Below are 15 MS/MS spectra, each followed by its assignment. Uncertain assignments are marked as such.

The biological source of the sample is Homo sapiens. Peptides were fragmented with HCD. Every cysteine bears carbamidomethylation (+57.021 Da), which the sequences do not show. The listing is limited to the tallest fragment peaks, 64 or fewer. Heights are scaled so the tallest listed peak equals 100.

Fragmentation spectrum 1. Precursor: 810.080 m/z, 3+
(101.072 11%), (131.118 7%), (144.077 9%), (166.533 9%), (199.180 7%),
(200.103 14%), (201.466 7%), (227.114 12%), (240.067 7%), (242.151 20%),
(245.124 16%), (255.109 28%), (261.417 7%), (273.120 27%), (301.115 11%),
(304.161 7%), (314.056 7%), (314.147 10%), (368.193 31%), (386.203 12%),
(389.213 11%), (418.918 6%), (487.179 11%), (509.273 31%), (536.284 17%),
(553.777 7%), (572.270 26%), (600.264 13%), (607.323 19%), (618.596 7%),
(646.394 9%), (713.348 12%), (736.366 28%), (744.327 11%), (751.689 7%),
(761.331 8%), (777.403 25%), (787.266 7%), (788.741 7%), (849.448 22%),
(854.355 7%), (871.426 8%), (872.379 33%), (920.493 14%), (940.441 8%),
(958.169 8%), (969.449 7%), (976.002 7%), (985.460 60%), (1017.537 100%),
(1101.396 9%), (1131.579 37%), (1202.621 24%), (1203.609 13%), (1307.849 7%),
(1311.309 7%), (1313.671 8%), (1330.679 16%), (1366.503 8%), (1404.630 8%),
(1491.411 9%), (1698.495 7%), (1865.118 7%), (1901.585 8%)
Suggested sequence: (carb)-GKGTLEDQIIQANPALEAFGNAK - 90%
Theoretical neutral mass: 2427.2394 Da
Assignments:
- y(4), 389.21
- y(5), 536.28
- y(6), 607.32
- y(6)(2+), 304.16
- y(7), 736.37
- y(8), 849.45
- y(9), 920.49
- y(10), 1017.54
- y(10)(2+), 509.27
- y(11), 1131.58
- y(12), 1202.62
- y(13), 1330.68
- int QAN, 314.15
- immonium Q, 101.07

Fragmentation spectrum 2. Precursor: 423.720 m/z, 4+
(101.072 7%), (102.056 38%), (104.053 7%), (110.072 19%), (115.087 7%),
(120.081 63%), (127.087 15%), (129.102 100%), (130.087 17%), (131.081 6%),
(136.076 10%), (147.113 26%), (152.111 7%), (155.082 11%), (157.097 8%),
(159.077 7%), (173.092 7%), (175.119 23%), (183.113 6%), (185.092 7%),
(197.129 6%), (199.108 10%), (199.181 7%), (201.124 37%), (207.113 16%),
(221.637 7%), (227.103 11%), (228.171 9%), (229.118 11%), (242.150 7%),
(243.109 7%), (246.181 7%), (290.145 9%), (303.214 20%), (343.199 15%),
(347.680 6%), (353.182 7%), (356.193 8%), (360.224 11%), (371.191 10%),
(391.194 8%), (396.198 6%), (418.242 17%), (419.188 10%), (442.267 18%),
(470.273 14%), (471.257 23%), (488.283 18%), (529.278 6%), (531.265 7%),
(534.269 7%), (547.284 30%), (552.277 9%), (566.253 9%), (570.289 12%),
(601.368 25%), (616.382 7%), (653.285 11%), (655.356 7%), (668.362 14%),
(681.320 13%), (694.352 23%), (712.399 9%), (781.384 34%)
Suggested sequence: VEGPSKAEISFEDRK - 99%
Theoretical neutral mass: 1690.8526 Da
Assignments:
- y(1), 147.11
- y(2), 303.21
- y(2)(2+), 152.11
- y(3), 418.24
- y(4), 547.28
- y(5), 694.35
- y(5)(2+), 347.68
- y(6), 781.38
- y(6)(2+), 391.19
- b(2), 229.12
- y(1)-H2O, 129.10
- y(1)-NH3, 130.09
- y(4)-H2O, 529.28
- a(2), 201.12
- int KAEI, 442.27
- immonium E, 102.06
- immonium F, 120.08

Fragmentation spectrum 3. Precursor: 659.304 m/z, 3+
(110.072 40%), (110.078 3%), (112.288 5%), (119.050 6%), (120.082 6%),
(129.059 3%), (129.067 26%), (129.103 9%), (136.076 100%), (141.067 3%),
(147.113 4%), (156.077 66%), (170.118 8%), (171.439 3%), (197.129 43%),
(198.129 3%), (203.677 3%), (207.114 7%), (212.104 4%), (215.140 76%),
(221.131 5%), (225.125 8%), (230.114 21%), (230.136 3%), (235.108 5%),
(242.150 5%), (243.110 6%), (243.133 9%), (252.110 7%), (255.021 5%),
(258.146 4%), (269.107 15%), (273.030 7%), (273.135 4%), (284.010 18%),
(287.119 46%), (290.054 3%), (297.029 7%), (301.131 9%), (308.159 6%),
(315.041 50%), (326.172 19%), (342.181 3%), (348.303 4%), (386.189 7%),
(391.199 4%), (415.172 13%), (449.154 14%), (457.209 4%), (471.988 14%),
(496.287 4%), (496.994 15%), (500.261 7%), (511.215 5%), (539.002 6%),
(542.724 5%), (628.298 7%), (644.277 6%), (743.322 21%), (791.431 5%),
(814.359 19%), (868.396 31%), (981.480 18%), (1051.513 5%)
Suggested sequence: EITQYHNIYADNQVMH - 90%
Theoretical neutral mass: 1974.8894 Da
Assignments:
- y(1), 156.08
- y(2), 287.12
- y(3), 386.19
- y(5), 628.30
- y(6), 743.32
- y(7), 814.36
- b(2), 243.13
- y(2)-H2O, 269.11
- b(2)-H2O, 225.13
- b(3)-H2O, 326.17
- b(7)-H2O, 868.40
- b(8)-H2O, 981.48
- a(2), 215.14
- int YA-CO, 207.11
- int TQ-H2O, 212.10
- int TQ, 230.11
- int YA, 235.11
- int NQ, 243.11
- int HN, 252.11
- int YH-CO, 273.14
- int YH, 301.13
- int NQV, 342.18
- int NIY, 391.20
- int YHN, 415.17
- int DNQV, 457.21
- immonium H, 110.07
- immonium Y, 136.08

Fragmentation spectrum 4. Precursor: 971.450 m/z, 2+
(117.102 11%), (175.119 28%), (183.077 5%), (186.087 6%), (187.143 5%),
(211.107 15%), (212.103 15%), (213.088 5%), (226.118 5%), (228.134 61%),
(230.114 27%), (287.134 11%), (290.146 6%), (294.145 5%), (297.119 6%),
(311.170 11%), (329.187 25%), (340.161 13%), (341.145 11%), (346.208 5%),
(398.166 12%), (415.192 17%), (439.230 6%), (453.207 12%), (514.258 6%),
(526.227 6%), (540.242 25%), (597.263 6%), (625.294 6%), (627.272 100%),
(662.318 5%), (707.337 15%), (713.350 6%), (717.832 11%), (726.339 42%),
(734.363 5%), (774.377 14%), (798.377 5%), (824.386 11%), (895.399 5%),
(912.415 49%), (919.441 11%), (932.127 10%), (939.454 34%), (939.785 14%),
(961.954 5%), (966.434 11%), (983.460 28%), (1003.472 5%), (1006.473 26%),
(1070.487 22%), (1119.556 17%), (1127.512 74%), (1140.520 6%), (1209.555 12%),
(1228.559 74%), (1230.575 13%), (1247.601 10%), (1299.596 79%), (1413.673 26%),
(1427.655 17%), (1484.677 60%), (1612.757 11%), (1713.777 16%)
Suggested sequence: VQTQGQATGSAWVSSYDR picked at isotope +1 - 90%
Theoretical neutral mass: 1939.9024 Da
Assignments:
- y(1), 175.12
- y(2), 290.15
- y(3), 453.21
- y(4), 540.24
- y(5), 627.27
- y(6), 726.34
- y(7), 912.42
- y(8), 983.46
- y(9), 1070.49
- y(10), 1127.51
- y(11), 1228.56
- y(12), 1299.60
- y(13), 1427.66
- y(14), 1484.68
- y(15), 1612.76
- y(16), 1713.78
- b(2), 228.13
- b(3), 329.19
- b(5), 514.26
- b(7), 713.35
- y(7)-NH3, 895.40
- y(8)-NH3, 966.43
- b(2)-NH3, 211.11
- b(3)-H2O, 311.17
- b(4)-H2O, 439.23
- b(6)-NH3, 625.29
- prec-H2O(2+), 961.95
- int QG, 186.09
- int QT-H2O, 212.10
- int QT, 230.11
- int TQG, 287.13
- int QTQG, 415.19

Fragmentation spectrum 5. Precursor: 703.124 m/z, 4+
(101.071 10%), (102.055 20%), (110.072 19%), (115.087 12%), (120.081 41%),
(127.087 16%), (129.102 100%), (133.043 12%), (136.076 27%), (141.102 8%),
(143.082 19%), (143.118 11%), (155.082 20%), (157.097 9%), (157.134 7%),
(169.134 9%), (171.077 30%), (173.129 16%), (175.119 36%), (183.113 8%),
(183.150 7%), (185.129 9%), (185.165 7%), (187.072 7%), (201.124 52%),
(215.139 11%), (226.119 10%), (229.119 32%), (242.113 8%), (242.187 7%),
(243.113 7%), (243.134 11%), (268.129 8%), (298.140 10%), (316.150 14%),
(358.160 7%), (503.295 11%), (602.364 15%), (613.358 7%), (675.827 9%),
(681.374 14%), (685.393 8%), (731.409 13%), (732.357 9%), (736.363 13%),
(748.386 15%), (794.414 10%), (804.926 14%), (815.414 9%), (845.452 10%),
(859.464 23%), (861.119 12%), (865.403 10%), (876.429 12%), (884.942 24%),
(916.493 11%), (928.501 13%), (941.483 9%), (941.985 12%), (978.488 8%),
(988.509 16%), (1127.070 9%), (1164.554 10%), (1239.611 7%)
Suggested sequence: VESLKEELLCLKQNHEQEVNTLR - 90%
Theoretical neutral mass: 2808.4440 Da
Assignments:
- y(1), 175.12
- y(4), 503.30
- y(5), 602.36
- y(6), 731.41
- y(7), 859.46
- y(8), 988.51
- y(10), 1239.61
- y(12)(2+), 748.39
- y(13)(2+), 804.93
- y(14)(2+), 884.94
- y(15)(2+), 941.48
- y(18)(2+), 1127.07
- y(19)(3+), 794.41
- y(21)(3+), 861.12
- b(2), 229.12
- b(3), 316.15
- b(7), 815.41
- b(8), 928.50
- y(11)-NH3(2+), 675.83
- y(14)-NH3(2+), 876.43
- b(3)-H2O, 298.14
- a(2), 201.12
- immonium Q, 101.07
- immonium E, 102.06
- immonium H, 110.07
- immonium C(cam), 133.04
- y(15)(2+) iso1, 941.99

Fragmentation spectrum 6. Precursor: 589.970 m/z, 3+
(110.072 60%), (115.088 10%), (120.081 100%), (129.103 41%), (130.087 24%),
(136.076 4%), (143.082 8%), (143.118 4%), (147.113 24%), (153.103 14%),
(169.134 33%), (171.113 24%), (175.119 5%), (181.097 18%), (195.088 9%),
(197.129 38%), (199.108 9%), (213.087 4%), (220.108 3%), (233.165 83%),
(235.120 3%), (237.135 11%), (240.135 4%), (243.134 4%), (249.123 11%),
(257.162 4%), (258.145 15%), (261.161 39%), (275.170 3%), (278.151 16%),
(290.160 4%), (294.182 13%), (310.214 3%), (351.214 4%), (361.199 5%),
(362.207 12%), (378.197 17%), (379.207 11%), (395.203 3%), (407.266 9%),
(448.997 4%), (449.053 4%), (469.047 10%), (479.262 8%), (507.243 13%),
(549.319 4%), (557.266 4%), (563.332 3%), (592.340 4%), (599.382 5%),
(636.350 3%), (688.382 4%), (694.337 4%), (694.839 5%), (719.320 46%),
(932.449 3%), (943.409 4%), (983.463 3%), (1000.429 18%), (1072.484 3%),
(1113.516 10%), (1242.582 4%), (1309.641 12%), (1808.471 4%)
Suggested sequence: LFTPPVIGSHPDESGSK - 99%
Theoretical neutral mass: 1766.8839 Da
Assignments:
- y(1), 147.11
- y(4), 378.20
- y(5), 507.24
- y(7), 719.32
- y(9), 943.41
- y(10), 1000.43
- y(11), 1113.52
- y(11)(2+), 557.27
- y(13), 1309.64
- b(2), 261.16
- b(3), 362.21
- y(1)-H2O, 129.10
- y(1)-NH3, 130.09
- y(14)-H2O(2+), 694.84
- a(2), 233.17
- int IG-CO, 143.12
- int PV-CO, 169.13
- int IG, 171.11
- int TP-H2O, 181.10
- int PV, 197.13
- int TP, 199.11
- int PD, 213.09
- int HP, 235.12
- int IGS-H2O, 240.14
- int FT, 249.12
- int IGS, 258.15
- int PPV, 294.18
- int PVI, 310.21
- int IGSH, 395.20
- int PPVI, 407.27
- immonium H, 110.07
- immonium F, 120.08

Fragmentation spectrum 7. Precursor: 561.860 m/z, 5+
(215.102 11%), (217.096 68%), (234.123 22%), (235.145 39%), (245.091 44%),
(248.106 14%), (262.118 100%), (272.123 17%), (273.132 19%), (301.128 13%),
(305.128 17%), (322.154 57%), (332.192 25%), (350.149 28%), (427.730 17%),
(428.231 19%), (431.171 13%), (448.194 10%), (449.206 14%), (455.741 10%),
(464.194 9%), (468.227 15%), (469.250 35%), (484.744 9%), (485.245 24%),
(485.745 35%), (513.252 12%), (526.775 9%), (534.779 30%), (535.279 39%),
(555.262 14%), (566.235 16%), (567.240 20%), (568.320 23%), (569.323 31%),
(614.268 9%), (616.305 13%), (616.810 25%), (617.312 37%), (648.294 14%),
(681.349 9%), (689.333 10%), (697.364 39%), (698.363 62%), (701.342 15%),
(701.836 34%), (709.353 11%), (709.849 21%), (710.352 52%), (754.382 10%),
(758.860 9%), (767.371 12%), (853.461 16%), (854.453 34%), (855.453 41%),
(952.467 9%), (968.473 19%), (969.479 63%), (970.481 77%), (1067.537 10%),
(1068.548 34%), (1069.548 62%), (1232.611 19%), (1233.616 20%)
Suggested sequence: DVSQEDPEVQFNWYVDGVEVHN(deam)AK - 90%
Theoretical neutral mass: 2804.2566 Da
Assignments:
- y(6), 698.36
- y(8), 854.45
- y(8)(2+), 427.73
- y(9), 969.48
- y(9)(2+), 485.25
- y(10), 1068.55
- y(10)(2+), 534.78
- y(11)(2+), 616.31
- y(12)(2+), 709.35
- b(2), 215.10
- y(10)(2+) iso1, 535.28
- y(9) iso1, 970.48

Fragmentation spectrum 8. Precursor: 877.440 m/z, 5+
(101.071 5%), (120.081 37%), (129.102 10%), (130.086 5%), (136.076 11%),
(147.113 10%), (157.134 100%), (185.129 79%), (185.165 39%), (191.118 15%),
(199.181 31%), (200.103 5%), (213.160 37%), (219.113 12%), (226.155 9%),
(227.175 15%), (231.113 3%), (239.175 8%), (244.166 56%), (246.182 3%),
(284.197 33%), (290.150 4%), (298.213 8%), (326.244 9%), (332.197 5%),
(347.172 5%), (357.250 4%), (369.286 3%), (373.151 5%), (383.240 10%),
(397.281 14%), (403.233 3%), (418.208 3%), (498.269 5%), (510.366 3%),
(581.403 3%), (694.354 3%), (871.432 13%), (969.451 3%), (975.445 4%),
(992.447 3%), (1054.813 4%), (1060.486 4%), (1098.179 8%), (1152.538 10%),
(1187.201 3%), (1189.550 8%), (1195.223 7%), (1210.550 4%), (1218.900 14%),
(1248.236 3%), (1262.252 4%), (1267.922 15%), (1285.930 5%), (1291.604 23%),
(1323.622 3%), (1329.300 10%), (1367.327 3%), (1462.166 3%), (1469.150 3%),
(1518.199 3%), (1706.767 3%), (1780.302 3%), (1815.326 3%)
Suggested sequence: ALVLIAFAQYLQQCPFEDHVKLVNEVTEFAKTCVADES - 60%
Assignments:
- y(25)(3+), 975.45
- y(35)(3+), 1367.33
- b(2), 185.13
- b(3), 284.20
- b(4), 397.28
- b(5), 510.37
- b(6), 581.40
- y(26)-NH3(2+), 1518.20
- a(2), 157.13
- a(4), 369.29
- int AFA, 290.15
- int LIA, 298.21
- int LVL, 326.24
- int IAF, 332.20
- int FAQ, 347.17
- int IAFA, 403.23
- int AFAQ, 418.21
- immonium Q, 101.07
- immonium F, 120.08
- immonium Y, 136.08

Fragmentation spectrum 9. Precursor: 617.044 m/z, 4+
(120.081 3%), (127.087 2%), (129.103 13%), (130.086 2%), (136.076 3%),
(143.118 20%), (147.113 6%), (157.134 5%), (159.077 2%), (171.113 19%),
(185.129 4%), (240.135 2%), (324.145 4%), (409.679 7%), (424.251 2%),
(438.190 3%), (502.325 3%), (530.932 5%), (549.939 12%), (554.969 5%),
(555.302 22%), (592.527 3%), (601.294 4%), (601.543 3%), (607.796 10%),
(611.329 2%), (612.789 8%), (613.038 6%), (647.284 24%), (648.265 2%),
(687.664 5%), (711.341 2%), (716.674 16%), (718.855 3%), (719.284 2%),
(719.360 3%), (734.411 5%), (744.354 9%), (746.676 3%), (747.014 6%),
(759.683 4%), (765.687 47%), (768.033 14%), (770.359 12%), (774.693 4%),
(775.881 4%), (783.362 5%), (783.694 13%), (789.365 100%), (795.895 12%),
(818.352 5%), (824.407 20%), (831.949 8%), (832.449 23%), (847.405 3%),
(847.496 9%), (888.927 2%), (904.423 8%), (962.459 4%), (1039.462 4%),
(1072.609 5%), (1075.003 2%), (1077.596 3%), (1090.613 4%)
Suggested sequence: VAM(ox)SHFEPNEYIHYDLLEKN - 90%
Theoretical neutral mass: 2464.1369 Da
Assignments:
- y(11)(2+), 718.86
- y(12)(2+), 775.88
- y(13)(2+), 824.41
- y(13)(3+), 549.94
- y(14)(2+), 888.93
- y(15)(2+), 962.46
- y(16)(3+), 687.66
- y(17)(3+), 716.67
- y(18)(3+), 765.69
- y(19)(3+), 789.37
- b(2), 171.11
- b(7), 818.35
- b(7)(2+), 409.68
- a(2), 143.12
- prec-NH3(4+), 612.79
- immonium F, 120.08
- immonium Y, 136.08
- prec-NH3(4+) iso1, 613.04
- y(11)(2+) iso1, 719.36

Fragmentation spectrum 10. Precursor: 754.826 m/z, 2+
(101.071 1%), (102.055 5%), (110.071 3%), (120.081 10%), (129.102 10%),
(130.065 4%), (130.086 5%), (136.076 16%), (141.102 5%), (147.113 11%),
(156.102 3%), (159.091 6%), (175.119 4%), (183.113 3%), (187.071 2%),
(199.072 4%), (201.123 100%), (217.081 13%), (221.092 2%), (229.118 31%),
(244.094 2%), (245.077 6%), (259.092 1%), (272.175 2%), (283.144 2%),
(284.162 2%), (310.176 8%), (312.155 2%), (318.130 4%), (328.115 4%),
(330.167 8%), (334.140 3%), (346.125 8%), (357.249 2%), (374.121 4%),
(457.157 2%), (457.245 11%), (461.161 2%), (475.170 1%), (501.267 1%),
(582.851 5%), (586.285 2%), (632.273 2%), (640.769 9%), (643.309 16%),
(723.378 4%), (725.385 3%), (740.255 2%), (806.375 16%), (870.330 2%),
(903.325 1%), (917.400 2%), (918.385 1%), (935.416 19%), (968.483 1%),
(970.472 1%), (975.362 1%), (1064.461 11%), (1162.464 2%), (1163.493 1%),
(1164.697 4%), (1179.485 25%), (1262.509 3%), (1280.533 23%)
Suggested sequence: DITN(deam)EEYGEFYK - 99%
Theoretical neutral mass: 1507.6355 Da
Assignments:
- y(1), 147.11
- y(2), 310.18
- y(3), 457.25
- y(4), 586.29
- y(5), 643.31
- y(6), 806.38
- y(7), 935.42
- y(8), 1064.46
- y(9), 1179.49
- y(10), 1280.53
- y(10)(2+), 640.77
- b(2), 229.12
- b(3), 330.17
- y(1)-H2O, 129.10
- y(1)-NH3, 130.09
- y(7)-H2O, 917.40
- y(7)-NH3, 918.39
- y(9)-NH3, 1162.46
- b(3)-H2O, 312.16
- a(2), 201.12
- int GE, 187.07
- int TN(deam)-H2O, 199.07
- int TN(deam), 217.08
- int YG, 221.09
- int N(deam)E, 245.08
- int EE, 259.09
- int TN(deam)E-H2O, 328.12
- int GEF, 334.14
- int TN(deam)E, 346.13
- int N(deam)EE, 374.12
- int TN(deam)EE, 475.17
- immonium E, 102.06
- immonium F, 120.08
- immonium Y, 136.08

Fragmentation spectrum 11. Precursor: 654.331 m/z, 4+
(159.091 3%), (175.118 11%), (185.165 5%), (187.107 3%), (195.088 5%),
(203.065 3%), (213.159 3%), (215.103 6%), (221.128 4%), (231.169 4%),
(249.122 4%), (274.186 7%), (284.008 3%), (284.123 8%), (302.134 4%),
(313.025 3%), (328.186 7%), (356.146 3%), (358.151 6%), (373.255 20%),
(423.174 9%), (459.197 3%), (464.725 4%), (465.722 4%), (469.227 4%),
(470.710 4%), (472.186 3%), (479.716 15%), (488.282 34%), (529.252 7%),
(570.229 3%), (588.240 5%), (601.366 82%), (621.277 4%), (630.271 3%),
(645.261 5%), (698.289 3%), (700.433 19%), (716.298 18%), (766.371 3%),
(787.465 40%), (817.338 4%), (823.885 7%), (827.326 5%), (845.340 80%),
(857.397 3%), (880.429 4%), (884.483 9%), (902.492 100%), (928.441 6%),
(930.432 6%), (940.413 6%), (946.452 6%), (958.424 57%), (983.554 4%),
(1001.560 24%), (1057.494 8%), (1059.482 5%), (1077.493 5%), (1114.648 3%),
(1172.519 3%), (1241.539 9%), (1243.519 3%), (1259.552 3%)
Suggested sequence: (ac)-NNWAKGHYTEGAELVDSVLDVVR - 90%
Theoretical neutral mass: 2613.2823 Da
Assignments:
- y(1), 175.12
- y(2), 274.19
- y(3), 373.26
- y(4), 488.28
- y(5), 601.37
- y(6), 700.43
- y(7), 787.47
- y(8), 902.49
- y(9), 1001.56
- y(10), 1114.65
- y(8)-H2O, 884.48
- y(9)-H2O, 983.55
- int LV-CO, 185.17
- int SV, 187.11
- int GH, 195.09
- int DS, 203.07
- int LV, 213.16
- int VD, 215.10
- int VDS-H2O, 284.12
- int VDS, 302.13
- int LVD, 328.19
- int GHY, 358.15
- int GHYT, 459.20
- immonium W, 159.09

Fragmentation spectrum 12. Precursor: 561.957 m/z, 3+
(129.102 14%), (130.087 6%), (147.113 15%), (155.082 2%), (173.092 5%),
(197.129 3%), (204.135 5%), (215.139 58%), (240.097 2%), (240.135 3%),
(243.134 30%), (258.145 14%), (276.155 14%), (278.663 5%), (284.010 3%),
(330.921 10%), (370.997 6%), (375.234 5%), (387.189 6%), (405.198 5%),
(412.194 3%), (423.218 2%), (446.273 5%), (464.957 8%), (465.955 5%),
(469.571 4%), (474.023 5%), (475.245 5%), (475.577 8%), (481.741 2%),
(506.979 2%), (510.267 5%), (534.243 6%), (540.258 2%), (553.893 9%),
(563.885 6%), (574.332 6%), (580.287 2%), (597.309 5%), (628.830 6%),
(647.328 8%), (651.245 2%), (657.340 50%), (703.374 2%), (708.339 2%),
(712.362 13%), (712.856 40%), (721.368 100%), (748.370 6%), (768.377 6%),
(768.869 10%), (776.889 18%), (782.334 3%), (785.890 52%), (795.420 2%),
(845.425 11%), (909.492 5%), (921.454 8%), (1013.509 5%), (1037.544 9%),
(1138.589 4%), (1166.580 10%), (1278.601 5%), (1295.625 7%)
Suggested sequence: LEQGSRPAPTLEEEK - 99%
Theoretical neutral mass: 1682.8475 Da
Assignments:
- y(1), 147.11
- y(2), 276.16
- y(3), 405.20
- y(4), 534.24
- y(5), 647.33
- y(6), 748.37
- y(7), 845.43
- y(7)(2+), 423.22
- y(9), 1013.51
- y(11)(2+), 628.83
- y(12)(2+), 657.34
- y(13)(2+), 721.37
- y(14)(2+), 785.89
- b(2), 243.13
- b(10), 1037.54
- y(1)-H2O, 129.10
- y(1)-NH3, 130.09
- y(2)-H2O, 258.15
- y(3)-H2O, 387.19
- y(13)-H2O(2+), 712.36
- y(13)-NH3(2+), 712.86
- y(14)-H2O(2+), 776.89
- b(10)-H2O(2+), 510.27
- a(2), 215.14

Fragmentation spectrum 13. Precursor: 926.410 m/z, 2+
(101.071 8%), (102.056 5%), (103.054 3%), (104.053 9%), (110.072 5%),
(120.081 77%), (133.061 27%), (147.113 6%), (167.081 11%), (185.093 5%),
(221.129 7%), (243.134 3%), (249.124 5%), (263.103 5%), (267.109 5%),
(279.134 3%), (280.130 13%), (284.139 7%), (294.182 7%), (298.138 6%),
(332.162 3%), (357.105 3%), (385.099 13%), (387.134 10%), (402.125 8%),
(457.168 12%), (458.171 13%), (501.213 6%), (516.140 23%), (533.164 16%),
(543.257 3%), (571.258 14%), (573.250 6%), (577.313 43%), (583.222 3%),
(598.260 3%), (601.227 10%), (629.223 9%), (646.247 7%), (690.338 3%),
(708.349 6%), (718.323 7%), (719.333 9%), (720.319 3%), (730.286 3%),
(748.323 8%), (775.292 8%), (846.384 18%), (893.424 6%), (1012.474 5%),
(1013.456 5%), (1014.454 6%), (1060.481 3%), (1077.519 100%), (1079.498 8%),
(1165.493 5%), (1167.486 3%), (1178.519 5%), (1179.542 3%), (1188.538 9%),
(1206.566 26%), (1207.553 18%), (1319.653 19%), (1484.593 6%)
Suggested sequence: N(deam)GDNMLEPSANMPWFK - 75%; NGDN(deam)MLEPSANMPWFK - 20%
The site of the modification is ambiguous.
Assignments, taking the likeliest candidate:
- y(1), 147.11
- y(2), 294.18
- y(4), 577.31
- y(5), 708.35
- y(7), 893.42
- y(9), 1077.52
- y(10), 1206.57
- y(11), 1319.65
- b(4), 402.13
- b(5), 533.16
- b(6), 646.25
- b(7), 775.29
- y(9)-NH3, 1060.48
- y(10)-H2O, 1188.54
- b(4)-NH3, 385.10
- b(5)-NH3, 516.14
- b(6)-NH3, 629.22
- int PS-H2O, 167.08
- int PS, 185.09
- int LE, 243.13
- int PW, 284.14
- int PSANM, 501.21
- immonium E, 102.06
- immonium M, 104.05
- immonium F, 120.08

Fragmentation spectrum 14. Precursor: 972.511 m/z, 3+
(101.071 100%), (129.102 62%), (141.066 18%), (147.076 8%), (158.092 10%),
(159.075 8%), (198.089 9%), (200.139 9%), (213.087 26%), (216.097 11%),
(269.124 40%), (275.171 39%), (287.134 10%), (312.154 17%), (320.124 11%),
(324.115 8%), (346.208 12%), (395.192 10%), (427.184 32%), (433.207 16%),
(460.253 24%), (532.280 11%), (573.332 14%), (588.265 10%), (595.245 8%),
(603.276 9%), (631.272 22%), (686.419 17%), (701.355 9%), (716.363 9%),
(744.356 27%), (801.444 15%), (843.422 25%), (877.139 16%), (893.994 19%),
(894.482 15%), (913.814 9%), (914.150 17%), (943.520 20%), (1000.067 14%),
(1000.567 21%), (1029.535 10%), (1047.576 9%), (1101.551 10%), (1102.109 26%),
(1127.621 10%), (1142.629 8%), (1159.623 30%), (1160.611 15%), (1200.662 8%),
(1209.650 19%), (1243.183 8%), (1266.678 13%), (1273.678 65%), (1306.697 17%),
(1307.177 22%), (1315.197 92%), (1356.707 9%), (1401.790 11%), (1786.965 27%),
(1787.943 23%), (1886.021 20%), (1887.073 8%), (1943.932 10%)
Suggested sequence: ASQPDVDGFLVGGASLKPEFVDIINAKQ - 99%
Theoretical neutral mass: 2914.5076 Da
Assignments:
- y(1), 147.08
- y(2), 275.17
- y(3), 346.21
- y(4), 460.25
- y(5), 573.33
- y(6), 686.42
- y(7), 801.44
- y(9), 1047.58
- y(11), 1273.68
- y(12), 1401.79
- y(17), 1786.97
- y(17)(2+), 893.99
- y(18), 1886.02
- y(18)(2+), 943.52
- y(19)(2+), 1000.07
- y(21)(2+), 1102.11
- y(22)(2+), 1159.62
- y(24)(2+), 1266.68
- y(25)(2+), 1315.20
- y(25)(3+), 877.14
- b(2), 159.08
- b(3), 287.13
- y(23)-NH3(2+), 1200.66
- y(25)-NH3(2+), 1306.70
- b(2)-H2O, 141.07
- b(3)-H2O, 269.12
- int SQ-H2O, 198.09
- int AK, 200.14
- int PD, 213.09
- int SQ, 216.10
- int PDV, 312.15
- int DGF, 320.12
- int PDVD, 427.18
- int DGFL, 433.21
- int PEFVD, 588.27
- int PDVDGF, 631.27
- int PEFVDI, 701.36
- immonium Q, 101.07
- y(19)(2+) iso1, 1000.57

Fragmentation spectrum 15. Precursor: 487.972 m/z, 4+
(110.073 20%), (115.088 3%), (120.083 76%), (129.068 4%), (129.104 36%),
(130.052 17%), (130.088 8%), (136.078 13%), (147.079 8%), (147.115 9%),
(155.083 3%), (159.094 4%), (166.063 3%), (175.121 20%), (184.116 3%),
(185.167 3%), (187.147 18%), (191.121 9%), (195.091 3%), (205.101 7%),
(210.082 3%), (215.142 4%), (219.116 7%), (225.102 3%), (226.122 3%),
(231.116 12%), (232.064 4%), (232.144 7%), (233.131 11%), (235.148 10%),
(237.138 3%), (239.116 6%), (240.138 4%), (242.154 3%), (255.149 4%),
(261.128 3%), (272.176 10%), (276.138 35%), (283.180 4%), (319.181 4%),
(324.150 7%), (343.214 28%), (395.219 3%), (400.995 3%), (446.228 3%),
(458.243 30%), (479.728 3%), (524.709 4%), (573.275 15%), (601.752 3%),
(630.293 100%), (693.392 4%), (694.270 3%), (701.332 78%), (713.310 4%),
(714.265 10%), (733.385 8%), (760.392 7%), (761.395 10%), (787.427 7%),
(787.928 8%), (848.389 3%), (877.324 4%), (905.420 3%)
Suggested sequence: (ac)-CDNGSGLVKAGFAGDDAPR - 90%
Theoretical neutral mass: 1947.8745 Da
Assignments:
- y(1), 175.12
- y(2), 272.18
- y(3), 343.21
- y(4), 458.24
- y(5), 573.28
- y(6), 630.29
- y(7), 701.33
- y(9), 905.42
- y(2)-NH3, 255.15
- y(10)-H2O(2+), 479.73
- int AG, 129.07
- int FA-CO, 191.12
- int GF, 205.10
- int FA, 219.12
- int AGF, 276.14
- immonium F, 120.08